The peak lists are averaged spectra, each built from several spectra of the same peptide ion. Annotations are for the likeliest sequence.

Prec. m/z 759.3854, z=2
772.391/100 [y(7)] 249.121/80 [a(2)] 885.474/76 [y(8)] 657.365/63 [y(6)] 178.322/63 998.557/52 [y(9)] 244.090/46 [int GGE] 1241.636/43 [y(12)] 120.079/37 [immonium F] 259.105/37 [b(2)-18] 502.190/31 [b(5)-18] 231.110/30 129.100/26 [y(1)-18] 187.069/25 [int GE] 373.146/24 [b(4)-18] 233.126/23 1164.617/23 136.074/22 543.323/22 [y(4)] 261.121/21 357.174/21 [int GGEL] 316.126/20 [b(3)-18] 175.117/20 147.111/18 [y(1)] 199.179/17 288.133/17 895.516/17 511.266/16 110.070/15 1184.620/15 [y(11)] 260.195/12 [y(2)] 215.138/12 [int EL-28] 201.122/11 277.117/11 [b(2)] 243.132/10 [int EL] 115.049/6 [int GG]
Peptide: EFGGELIDGGPWLK (confident, 99%)
Mods: none
Theoretical neutral mass: 1516.7562 Da
Explained intensity: 73%
Bond coverage: 9 of 13
Protein match: Isocitrate dehydrogenase [NADP] (icd, P08200)
Protein positions: 252-265

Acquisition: The origin of the sample is Escherichia coli. MS2 fragmentation method: HCD.